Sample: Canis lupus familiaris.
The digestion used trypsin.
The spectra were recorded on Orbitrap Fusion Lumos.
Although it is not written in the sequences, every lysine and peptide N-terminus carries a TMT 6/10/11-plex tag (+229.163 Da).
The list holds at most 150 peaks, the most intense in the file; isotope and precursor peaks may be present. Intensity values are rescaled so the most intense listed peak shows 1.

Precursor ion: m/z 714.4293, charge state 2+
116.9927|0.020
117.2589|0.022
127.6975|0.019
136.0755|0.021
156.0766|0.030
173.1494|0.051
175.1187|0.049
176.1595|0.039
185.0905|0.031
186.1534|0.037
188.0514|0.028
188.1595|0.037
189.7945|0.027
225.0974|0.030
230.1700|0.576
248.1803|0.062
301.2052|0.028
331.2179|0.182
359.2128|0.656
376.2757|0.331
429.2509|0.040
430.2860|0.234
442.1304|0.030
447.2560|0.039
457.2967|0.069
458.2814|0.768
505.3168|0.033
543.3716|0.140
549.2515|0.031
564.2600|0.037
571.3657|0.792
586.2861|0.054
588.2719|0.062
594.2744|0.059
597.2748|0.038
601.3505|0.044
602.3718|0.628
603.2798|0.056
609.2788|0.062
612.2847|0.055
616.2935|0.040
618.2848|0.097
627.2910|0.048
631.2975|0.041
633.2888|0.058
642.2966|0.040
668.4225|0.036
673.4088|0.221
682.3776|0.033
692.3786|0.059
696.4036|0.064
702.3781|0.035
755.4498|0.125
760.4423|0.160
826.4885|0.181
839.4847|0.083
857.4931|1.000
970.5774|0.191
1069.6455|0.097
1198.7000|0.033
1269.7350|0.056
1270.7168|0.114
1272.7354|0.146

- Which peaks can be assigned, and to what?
  185.0905  int. PS
230.1700  tag ion
331.2179  a1
359.2128  b1
376.2757  y1
429.2509  y6++
430.2860  a2
458.2814  b2
505.3168  y2
543.3716  a3
571.3657  b3
602.3718  y3
668.4225  b4
673.4088  y4
755.4498  b5
760.4423  y5
826.4885  b6
839.4847  y6-H2O
857.4931  y6
970.5774  y7
1069.6455  y8

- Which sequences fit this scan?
  EVLPSAPEK
Certainty: confident, 99%

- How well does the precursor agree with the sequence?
  theoretical_mz=714.4291; error=+0.2 ppm.

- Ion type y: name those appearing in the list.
  y1, y2, y3, y4, y5, y6, y7 and y8.

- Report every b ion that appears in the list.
  b1, b2, b3, b4, b5 and b6.

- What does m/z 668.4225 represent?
  Assignment for m/z 668.4225: b4, i.e. the first 4 residues (EVLP), charge 1+.